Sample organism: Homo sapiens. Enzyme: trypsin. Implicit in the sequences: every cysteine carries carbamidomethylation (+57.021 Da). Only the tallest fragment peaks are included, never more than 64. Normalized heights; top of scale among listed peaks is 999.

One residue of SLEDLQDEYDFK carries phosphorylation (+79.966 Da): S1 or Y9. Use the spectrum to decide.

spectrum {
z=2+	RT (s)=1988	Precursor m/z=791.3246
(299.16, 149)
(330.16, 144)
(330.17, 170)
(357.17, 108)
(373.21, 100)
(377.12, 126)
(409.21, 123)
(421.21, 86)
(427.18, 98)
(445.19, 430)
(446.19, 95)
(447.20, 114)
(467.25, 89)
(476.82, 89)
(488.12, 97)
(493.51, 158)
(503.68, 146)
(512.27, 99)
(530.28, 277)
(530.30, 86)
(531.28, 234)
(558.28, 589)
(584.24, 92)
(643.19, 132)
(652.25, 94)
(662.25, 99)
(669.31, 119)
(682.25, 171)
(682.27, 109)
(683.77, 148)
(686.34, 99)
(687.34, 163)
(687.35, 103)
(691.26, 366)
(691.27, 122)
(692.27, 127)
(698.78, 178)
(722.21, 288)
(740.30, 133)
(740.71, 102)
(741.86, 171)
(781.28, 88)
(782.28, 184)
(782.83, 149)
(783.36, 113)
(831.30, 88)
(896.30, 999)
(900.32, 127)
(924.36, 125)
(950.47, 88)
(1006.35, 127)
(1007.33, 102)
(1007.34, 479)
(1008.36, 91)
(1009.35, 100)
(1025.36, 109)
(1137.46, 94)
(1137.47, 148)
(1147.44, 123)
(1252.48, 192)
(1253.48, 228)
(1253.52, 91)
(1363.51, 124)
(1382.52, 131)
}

Supporting ion data: b4 at 445.19, b5 at 558.28 and y6 at 896.30. Fit: Y9, not S1. Y9 bears the modification, and the peptide is SLEDLQDEY[Phospho]DFK.

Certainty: 99%
Peak identities: 409.21: y3; 652.25: y4; 781.28: y5; 896.30: y6; 1137.46: y8; 1252.48: y9; 691.26: y10++; 330.16: b3; 445.19: b4; 558.28: b5; 686.34: b6; 1006.35: y7-H2O; 1007.34: y7-NH3; 503.68: y7-H2O++; 1363.51: y10-H2O; 682.25: y10-H2O++; 427.18: b4-H2O; 669.31: b6-NH3; 783.36: b7-H2O; 530.28: a5; 1253.48: y9 isotope